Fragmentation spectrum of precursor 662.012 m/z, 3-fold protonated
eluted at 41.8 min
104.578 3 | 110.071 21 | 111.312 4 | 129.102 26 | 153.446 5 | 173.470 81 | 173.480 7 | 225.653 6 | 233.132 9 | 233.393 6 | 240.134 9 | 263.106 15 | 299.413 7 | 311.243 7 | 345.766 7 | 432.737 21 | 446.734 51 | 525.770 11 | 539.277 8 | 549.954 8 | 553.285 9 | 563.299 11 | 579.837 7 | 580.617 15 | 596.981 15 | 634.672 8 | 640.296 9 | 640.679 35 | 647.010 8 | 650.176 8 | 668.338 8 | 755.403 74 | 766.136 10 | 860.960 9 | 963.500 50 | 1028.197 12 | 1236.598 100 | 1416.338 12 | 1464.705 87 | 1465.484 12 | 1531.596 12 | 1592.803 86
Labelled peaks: 755.403 is b6, 446.734 is b7++ +H, 963.500 is b8 +A, 525.770 is b9++ +S, 1236.598 is b11 +AD, 668.338 is b12++ +V, 1464.705 is b13 +E, 1592.803 is b14 +K, 640.679 is precursor-CH4SO+++, 110.071 is imm H
Hits: {"IRNIEEHASADVEKM(+15.99)IL": "99%"}
Modified residues: oxidation on M15
Chemical formula: C84H142N24O29S
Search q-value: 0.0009
From protein: Ras-related protein Rab-8A (RAB8A, P61006)
Neutral mass: 1983.014 Da
Order not shown by the fragments: I1-E6, A10-D11, M15-L17

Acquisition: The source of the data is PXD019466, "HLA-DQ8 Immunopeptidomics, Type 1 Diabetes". Species sampled: Homo sapiens. No protease step here; the peptides were measured undigested. Note that the instrument was Orbitrap Fusion.